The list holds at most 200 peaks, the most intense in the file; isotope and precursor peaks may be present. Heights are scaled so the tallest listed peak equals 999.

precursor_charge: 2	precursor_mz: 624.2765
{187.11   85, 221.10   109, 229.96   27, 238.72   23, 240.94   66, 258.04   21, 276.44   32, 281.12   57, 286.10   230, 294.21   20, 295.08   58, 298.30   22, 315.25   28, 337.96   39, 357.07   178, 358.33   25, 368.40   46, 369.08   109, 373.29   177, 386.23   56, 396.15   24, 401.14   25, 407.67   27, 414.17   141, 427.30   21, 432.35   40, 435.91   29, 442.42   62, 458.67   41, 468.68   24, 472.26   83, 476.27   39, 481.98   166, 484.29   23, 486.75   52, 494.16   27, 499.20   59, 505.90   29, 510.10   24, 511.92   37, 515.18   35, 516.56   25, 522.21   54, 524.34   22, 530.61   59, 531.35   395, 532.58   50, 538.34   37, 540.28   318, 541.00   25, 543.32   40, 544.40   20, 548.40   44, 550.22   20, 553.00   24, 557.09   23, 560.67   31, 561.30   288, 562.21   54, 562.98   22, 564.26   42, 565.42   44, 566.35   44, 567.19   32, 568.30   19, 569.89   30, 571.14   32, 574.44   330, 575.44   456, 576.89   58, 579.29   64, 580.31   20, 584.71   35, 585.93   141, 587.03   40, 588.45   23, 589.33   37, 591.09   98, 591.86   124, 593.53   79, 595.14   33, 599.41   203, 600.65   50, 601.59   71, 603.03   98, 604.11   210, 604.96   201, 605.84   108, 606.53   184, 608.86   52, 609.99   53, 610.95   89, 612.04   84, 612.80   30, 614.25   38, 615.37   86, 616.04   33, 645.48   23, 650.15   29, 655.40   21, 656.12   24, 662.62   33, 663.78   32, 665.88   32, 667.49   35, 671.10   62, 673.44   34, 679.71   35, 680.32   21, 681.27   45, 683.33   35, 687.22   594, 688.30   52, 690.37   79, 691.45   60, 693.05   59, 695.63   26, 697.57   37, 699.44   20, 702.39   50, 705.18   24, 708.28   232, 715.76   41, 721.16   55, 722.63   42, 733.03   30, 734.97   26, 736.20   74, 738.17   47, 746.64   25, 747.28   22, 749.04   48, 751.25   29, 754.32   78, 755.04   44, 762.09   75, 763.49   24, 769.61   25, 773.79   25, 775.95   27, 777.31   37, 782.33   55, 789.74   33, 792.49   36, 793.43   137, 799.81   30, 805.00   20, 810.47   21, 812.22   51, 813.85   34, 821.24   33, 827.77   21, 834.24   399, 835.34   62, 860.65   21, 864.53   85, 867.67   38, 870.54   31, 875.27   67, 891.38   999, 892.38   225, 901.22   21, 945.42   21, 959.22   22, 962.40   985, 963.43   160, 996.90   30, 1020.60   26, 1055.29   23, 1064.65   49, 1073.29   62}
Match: DAVAGFFS[Phospho]PTR (confidence 99%)
PTMs: phosphorylation on S8; Formula: C53H79N14O19P; Precursor error: +0.1 ppm; Bond coverage: 7 of 10; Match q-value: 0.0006; Precursor neutral mass: 1246.538 Da; Order taken from the database: D1-A2, P9-R11
Fragment assignments: 891.38 (y7) | 962.40 (y8) | 687.22 (y5) | 575.44 (parent-H3PO4^2) | 834.24 (y6) | 531.35 (y9^2) | 540.28 (y4) | 561.30 (b6) | 708.28 (b7) | 286.10 (b3) | 892.38 (y7 isotope) | 357.07 (b4) | 373.29 (y3) | 414.17 (b5) | 793.43 (y7-H3PO4) | 615.37 (parent-H2O^2) | 187.11 (b2) | 864.53 (y8-H3PO4) | 875.27 (b8) | 835.34 (y6 isotope) | 562.21 (b6 isotope) | 688.30 (y5 isotope) | 777.31 (b8-H3PO4) | 589.33 (y5-H3PO4) | 396.15 (b5-H2O)

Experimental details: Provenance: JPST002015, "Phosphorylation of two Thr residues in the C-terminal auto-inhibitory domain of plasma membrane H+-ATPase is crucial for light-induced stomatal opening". The material is from Arabidopsis thaliana. Sample details: material: guard cell protoplasts; extract: phosphopeptides (HAMMOC enrichment). The proteins were cleaved with trypsin. Mass spectrometer used: LTQ Orbitrap. Expect fragment mass errors of up to 0.5 m/z.